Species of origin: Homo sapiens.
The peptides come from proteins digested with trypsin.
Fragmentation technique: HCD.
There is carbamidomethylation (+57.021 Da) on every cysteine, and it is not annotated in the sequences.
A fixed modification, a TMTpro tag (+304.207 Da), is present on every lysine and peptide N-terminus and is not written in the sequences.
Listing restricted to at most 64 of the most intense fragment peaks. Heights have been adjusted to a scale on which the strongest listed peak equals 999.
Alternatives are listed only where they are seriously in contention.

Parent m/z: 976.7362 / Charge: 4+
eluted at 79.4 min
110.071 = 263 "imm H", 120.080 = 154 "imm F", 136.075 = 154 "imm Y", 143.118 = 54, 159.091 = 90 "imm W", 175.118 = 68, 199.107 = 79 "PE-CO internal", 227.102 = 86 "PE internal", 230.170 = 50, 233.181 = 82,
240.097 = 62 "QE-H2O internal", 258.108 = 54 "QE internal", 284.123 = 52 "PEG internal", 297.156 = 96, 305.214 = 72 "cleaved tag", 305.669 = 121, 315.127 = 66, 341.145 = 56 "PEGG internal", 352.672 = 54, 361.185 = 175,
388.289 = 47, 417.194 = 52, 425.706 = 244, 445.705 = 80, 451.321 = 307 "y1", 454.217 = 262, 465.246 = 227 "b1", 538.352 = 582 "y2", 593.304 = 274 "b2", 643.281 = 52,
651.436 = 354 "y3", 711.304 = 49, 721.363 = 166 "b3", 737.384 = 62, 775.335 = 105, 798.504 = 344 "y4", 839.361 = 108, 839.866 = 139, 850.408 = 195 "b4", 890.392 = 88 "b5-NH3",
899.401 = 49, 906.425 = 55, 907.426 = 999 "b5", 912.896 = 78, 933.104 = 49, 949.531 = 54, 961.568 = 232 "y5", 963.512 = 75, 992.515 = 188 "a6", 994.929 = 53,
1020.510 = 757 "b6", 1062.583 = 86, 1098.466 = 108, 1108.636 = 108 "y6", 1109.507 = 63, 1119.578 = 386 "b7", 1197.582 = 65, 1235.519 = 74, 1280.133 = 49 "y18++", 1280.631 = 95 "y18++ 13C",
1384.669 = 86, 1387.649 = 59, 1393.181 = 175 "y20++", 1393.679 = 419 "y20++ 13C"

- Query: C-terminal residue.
  That is lysine (K).

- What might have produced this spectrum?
  CQQEGLVPEGGVEEERDHWQQFYFLSK - secure, 99%

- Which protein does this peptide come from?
  F-box only protein 2 (FBXO2, Q9UK22), residues 92 to 118.